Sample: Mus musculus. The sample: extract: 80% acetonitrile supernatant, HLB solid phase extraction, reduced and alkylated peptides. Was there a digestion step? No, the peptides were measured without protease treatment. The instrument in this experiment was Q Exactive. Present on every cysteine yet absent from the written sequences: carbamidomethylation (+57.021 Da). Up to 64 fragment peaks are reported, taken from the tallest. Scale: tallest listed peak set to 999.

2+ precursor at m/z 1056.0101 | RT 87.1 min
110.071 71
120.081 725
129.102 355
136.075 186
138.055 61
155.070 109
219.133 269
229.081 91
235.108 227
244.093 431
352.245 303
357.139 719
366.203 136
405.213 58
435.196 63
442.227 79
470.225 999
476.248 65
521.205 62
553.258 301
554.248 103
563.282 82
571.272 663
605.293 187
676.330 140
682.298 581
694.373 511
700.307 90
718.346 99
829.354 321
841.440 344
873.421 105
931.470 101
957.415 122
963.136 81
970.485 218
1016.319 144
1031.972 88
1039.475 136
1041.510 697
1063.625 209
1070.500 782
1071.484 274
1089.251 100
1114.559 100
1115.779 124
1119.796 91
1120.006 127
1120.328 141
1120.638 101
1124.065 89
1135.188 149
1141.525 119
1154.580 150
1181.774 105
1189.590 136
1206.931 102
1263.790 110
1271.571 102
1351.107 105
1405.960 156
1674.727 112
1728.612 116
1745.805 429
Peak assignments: 219.13 y2+ +SL, 366.20 y3+ +F, 694.37 y6+ +KEA, 841.44 y7+ +F, 970.49 y8+ +E, 1041.51 y9+ +A, 229.08 b2+ +[+42.0106]-AD, 357.14 b3+ +Q, 470.23 b4+ +L, 571.27 b5+ +T, 700.31 b6+ +E, 829.35 b7+ +E, 957.42 b8+ +Q, 1070.50 b9+ +I, 1141.53 b10+ +A, 1745.81 b15+, 873.42 b15++, 553.26 b5-H2O+, 554.25 b5-NH3+, 682.30 b6-H2O+, 442.23 a4+, 235.11 internal-FS, 244.09 internal-DQ, 405.21 internal-EFK, 476.25 internal-AEFK, 120.08 immonium F
Possible sequences: {"[+42.0106]-ADQLTEEQIAEFKEAFSL": "99%"}
PTMs: acetylation on the N-terminus
Chemical formula: C94H143N21O34
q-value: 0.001
Observed mass: 2110.006 Da